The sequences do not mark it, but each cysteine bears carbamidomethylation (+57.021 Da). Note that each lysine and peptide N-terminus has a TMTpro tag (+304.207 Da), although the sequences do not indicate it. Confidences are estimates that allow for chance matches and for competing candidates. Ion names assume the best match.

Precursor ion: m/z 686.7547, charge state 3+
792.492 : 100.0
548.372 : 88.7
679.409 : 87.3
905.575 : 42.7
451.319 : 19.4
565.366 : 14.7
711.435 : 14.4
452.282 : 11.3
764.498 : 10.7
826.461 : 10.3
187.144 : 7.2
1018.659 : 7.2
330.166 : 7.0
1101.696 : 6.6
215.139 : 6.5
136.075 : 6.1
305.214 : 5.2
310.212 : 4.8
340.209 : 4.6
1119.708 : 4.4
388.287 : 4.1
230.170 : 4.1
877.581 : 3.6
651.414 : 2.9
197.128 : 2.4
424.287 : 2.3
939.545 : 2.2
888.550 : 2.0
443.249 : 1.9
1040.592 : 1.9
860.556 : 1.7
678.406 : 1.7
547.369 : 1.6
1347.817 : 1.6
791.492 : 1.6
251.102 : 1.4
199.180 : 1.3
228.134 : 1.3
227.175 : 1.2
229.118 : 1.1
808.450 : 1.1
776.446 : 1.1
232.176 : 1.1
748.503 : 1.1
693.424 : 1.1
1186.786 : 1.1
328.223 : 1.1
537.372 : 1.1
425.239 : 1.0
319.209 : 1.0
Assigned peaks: y1 +K (451.319) | y2 +P (548.372) | y3 +Y (711.435) | y4 +D (826.461) | y5 +L (939.545) | y6 +T (1040.592) | b1 +F (452.282) | b2 +L (565.366) | b3 +N (679.409) | b4 +L (792.492) | b5 +L (905.575) | b6 +L (1018.659) | b7 +T (1119.708) | b9 +LD (1347.817) | y3-H2O (693.424) | y4-H2O (808.450) | b5-NH3 (888.550) | b7-H2O (1101.696) | a1 (424.287) | a2 (537.372) | a3 (651.414) | a4 (764.498) | a5 (877.581) | LT-CO internal (187.144) | LT-H2O internal (197.128) | LL-CO internal (199.180) | LT internal (215.139) | LL internal (227.175) | LN internal (228.134) | LD internal (229.118) | LLT-H2O internal (310.212) | LLT internal (328.223) | TLD internal (330.166) | LTLD internal (443.249) | immonium Y (136.075) | whole tag (305.214)
Top hit: FLNLLLTLDYPK - 99%
PTMs: only the fixed ones | Formula: C87[13C]14H162N16[15N]4O24 | Mass error: +0.0 ppm | Explained intensity: 95% | Cleavages seen: 11 of 11 | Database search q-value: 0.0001 | Residues whose order the peaks leave open: none

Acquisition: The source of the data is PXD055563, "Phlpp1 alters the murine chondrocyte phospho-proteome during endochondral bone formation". The sample derives from Mus musculus. Conditions of this sample: material: chondrocytes; extract: total protein (unenriched); fraction: 10. Cleaved with trypsin. Spectrometer: Orbitrap Fusion Lumos.